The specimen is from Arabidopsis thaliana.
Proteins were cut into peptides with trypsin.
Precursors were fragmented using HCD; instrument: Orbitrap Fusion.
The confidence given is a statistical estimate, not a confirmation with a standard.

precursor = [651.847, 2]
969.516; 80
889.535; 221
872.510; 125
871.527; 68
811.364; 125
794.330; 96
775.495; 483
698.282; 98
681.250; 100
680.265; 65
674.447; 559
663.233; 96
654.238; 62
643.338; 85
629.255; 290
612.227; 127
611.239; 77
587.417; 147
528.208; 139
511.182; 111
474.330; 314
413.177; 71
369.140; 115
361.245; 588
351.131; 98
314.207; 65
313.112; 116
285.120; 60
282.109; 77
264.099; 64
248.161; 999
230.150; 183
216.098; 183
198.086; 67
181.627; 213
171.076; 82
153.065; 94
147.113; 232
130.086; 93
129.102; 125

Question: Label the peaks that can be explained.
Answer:
ion	m/z
y1+ +K	147.113
y2+ +T	248.161
y3+ +I	361.245
y4+ +L	474.330
y5+ +L	587.417
y6+ +S	674.447
y7+ +T	775.495
y8+ +N	889.535
b5+	528.208
b6+ +T	629.255
y1-H2O+	129.102
y1-NH3+	130.086
y2-H2O+	230.150
y8-H2O+	871.527
y8-NH3+	872.510
b3-H2O+	282.109
b5-NH3+	511.182
b6-H2O+	611.239
b6-NH3+	612.227
b7-H2O+	698.282
b8-H2O+	811.364
a2+	171.076
p-NH3++	643.338
int(TN-H2O)	198.086
int(TN)	216.098
int(SLL)	314.207

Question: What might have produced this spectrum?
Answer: [-17.0265]-QSTNNTSLLITK
Assignment confidence: 0.99
Competing matches: n/a

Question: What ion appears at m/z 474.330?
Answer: The ion at m/z 474.330 is y4+, corresponding to the last 4 residues (LITK), charge 1+.

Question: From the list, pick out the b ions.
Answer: b5 and b6.

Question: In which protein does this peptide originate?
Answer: Pyruvate dehydrogenase E1 component subunit alpha-3, chloroplastic (PDH-E1 ALPHA, O24457), residues 70 to 81; it is shared, with other genes numbering 2.